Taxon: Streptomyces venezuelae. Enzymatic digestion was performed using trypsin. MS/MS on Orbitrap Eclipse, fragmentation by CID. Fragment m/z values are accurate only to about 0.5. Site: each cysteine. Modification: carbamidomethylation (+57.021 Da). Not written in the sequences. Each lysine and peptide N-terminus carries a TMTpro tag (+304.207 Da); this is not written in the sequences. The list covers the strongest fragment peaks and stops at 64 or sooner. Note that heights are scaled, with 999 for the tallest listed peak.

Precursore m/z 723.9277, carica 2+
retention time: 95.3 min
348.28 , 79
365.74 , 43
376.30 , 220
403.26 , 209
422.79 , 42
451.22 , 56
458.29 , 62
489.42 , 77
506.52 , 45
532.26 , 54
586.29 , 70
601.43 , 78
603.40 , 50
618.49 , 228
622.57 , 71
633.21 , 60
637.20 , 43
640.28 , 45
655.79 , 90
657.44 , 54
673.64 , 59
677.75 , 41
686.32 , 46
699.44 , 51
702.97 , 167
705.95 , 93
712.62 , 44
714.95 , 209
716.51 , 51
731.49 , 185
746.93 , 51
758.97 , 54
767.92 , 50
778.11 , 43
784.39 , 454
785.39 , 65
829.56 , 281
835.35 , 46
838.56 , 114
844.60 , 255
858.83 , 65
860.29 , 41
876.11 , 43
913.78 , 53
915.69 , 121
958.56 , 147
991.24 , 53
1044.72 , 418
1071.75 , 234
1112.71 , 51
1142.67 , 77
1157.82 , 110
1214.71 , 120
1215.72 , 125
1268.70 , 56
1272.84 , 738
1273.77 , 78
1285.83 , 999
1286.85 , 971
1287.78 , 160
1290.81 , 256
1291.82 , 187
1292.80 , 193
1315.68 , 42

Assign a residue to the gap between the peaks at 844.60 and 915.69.
Measured gap 71.09 versus residue mass 71.04: a match to alanine (A).

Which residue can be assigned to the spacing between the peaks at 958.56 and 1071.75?
Gap 113.19: leucine or isoleucine (L/I), residue mass 113.08.

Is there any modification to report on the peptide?
No, there is none to report.

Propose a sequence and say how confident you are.
  ALELIAEIDR (near certain, 99%)

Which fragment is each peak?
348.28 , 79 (a1)
365.74 , 43 (unknown)
376.30 , 220 (b1)
403.26 , 209 (y3)
422.79 , 42 (unknown)
451.22 , 56 (unknown)
458.29 , 62 (unknown)
489.42 , 77 (b2)
506.52 , 45 (unknown)
532.26 , 54 (y4)
586.29 , 70 (y5-NH3)
601.43 , 78 (unknown)
603.40 , 50 (y5)
618.49 , 228 (b3)
622.57 , 71 (unknown)
633.21 , 60 (unknown)
637.20 , 43 (unknown)
640.28 , 45 (unknown)
655.79 , 90 (unknown)
657.44 , 54 (unknown)
673.64 , 59 (unknown)
677.75 , 41 (unknown)
686.32 , 46 (unknown)
699.44 , 51 (y6-NH3)
702.97 , 167 (unknown)
705.95 , 93 (unknown)
712.62 , 44 (unknown)
714.95 , 209 (precursor-H2O^2+)
716.51 , 51 (y6)
731.49 , 185 (b4)
746.93 , 51 (unknown)
758.97 , 54 (unknown)
767.92 , 50 (unknown)
778.11 , 43 (unknown)
784.39 , 454 (unknown)
785.39 , 65 (unknown)
829.56 , 281 (y7)
835.35 , 46 (unknown)
838.56 , 114 (unknown)
844.60 , 255 (b5)
858.83 , 65 (unknown)
860.29 , 41 (unknown)
876.11 , 43 (unknown)
913.78 , 53 (unknown)
915.69 , 121 (b6)
958.56 , 147 (y8)
991.24 , 53 (unknown)
1044.72 , 418 (b7)
1071.75 , 234 (y9)
1112.71 , 51 (unknown)
1142.67 , 77 (unknown)
1157.82 , 110 (b8)
1214.71 , 120 (unknown)
1215.72 , 125 (unknown)
1268.70 , 56 (unknown)
1272.84 , 738 (b9)
1273.77 , 78 (b9 isotope)
1285.83 , 999 (unknown)
1286.85 , 971 (unknown)
1287.78 , 160 (unknown)
1290.81 , 256 (unknown)
1291.82 , 187 (unknown)
1292.80 , 193 (unknown)
1315.68 , 42 (unknown)

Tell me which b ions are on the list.
b1, b2, b3, b4, b5, b6, b7, b8 and b9.

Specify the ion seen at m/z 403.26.
m/z 403.26 is identified as y3, representing the last 3 residues (IDR), charge 1+.